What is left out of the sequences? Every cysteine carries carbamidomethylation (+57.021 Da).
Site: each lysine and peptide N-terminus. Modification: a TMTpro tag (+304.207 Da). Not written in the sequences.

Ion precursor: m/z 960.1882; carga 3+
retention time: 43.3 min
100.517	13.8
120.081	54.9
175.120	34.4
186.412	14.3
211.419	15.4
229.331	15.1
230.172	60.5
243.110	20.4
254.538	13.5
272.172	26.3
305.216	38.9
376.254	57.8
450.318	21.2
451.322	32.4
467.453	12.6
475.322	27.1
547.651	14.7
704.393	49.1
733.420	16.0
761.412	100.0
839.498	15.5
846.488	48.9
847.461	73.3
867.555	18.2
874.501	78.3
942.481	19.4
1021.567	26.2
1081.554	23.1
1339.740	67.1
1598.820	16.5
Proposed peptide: AVNDGLFNQYISQQEYKPR, probability 99%
Mods: only the fixed ones
Chemical formula: C117[13C]14H202N30[15N]4O38
Calculated mass: 2877.5270 Da
Precursor mass error: +5.5 ppm
Bonds covered: 9 of 18
Neutral mass: 2877.543 Da
Residues the ladder does not order: N3-D4, N8-I11, S12-K17
Fragment ions: 761.412 [b5], 874.501 [b6], 1339.740 [y8], 376.254 [b1], 120.081 [immonium F], 704.393 [b4], 305.216 [tag ion], 175.120 [y1], 475.322 [b2], 272.172 [y2], 1021.567 [b7], 243.110 [internal NQ], 733.420 [a5]

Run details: Species sampled: Mus musculus. Sample details: material: medial prefrontal cortex. The peptides result from digestion with trypsin. For these measurements the instrument was Orbitrap Fusion Lumos.